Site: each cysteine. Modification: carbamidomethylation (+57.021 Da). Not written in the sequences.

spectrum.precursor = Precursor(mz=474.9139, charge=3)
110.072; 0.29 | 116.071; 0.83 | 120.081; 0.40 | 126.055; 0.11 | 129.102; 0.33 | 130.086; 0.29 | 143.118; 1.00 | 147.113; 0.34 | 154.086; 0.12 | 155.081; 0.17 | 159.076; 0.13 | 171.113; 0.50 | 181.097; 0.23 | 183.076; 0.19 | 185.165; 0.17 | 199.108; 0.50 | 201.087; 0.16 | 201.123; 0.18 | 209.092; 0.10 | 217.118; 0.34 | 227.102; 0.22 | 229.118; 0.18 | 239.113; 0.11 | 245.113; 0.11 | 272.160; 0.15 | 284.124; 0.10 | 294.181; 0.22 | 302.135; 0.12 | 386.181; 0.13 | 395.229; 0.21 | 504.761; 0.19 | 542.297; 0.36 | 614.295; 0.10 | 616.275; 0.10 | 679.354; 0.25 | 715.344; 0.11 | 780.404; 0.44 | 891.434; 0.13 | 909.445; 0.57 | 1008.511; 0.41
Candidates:
  [+42.0106]-TTGIVETHFTFK 85%
  none of these 15%
Matched intensity: 81%; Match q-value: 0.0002; Measured neutral mass: 1421.720 Da; Order not shown by the fragments: T1-T2
Identified fragments: 110.072 = immonium H | 116.071 = a1 | 120.081 = immonium F | 129.102 = y1-18 | 130.086 = y1-17 | 143.118 = int GI-28 | 147.113 = y1 | 159.076 = int TG | 171.113 = int GI | 201.123 = int VE-28 | 217.118 = a2 | 227.102 = b2-18 | 229.118 = int VE | 239.113 = int TH | 245.113 = b2 | 272.160 = int TGI | 284.124 = b3-18 | 294.181 = y2 | 302.135 = b3 | 386.181 = int THF | 395.229 = y3 | 504.761 = y8^2 | 542.297 = y4 | 679.354 = y5 | 780.404 = y6 | 891.434 = y7-18 | 909.445 = y7 | 1008.511 = y8

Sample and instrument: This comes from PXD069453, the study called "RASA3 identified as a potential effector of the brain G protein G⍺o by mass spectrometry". Sampled organism(s): Mus musculus. Whole brain lysate pretreated with GDP or GTPγS; anti-Gαo or control IgG crosslinked-bead IP; short SDS-PAGE gel plug, in-gel trypsin digestion; nanoACQUITY UPLC C18, Q Exactive Plus DDA HCD. For digestion, trypsin was used. Measured on Q Exactive Plus.